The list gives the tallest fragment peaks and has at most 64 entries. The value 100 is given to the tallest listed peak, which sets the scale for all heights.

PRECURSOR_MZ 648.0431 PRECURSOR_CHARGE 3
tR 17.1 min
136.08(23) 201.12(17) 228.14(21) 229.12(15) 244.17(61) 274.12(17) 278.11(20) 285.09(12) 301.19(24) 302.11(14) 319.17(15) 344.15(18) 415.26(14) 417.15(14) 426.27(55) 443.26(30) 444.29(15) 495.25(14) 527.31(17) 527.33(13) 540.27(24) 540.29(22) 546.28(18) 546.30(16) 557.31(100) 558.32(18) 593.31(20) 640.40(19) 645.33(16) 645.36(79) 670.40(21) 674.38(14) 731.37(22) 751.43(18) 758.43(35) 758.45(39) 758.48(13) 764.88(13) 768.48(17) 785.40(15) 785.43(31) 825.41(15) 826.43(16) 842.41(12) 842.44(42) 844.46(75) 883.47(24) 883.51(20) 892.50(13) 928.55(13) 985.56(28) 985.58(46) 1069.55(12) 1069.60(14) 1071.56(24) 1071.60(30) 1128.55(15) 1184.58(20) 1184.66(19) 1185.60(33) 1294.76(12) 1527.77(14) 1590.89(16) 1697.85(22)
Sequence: YNVKPEIIGGLIVNLGDK (very strong)
PTMs: none; Elemental formula: C89H148N22O26; Monoisotopic mass: 1941.0935 Da; Precursor mass error: +7.2 ppm; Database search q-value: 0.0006; Precursor neutral mass: 1941.107 Da; Order not fixed by the main ion series: Y1-N2, V3-E6, N14-L15, G16-K18
Assignments: 136.08 (imm. Y), 278.11 (b(2)), 319.17 (y(3)), 546.28 (y(5)), 645.36 (y(6)), 731.37 (b(6)), 758.45 (y(7)), 826.43 (b(7)-H2O), 844.46 (b(7)), 928.55 (y(9)), 985.56 (y(10)), 1071.60 (b(10)), 1184.66 (b(11))

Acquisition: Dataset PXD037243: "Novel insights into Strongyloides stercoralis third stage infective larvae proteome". Sample from Strongyloides stercoralis. 10,000 iL3 lysed in RapiGest/TEAB with sonication; reduced (TCEP), alkylated (iodoacetamide), trypsin-digested, C18 cleanup. Micro-LC (Halo C18) and nano-LC (PepMap C18) with TripleTOF 5600+ DDA; searched with ProteinPilot/Mascot against S. stercoralis UniProt. The proteins underwent trypsin digestion. MS/MS acquired on TripleTOF 5600.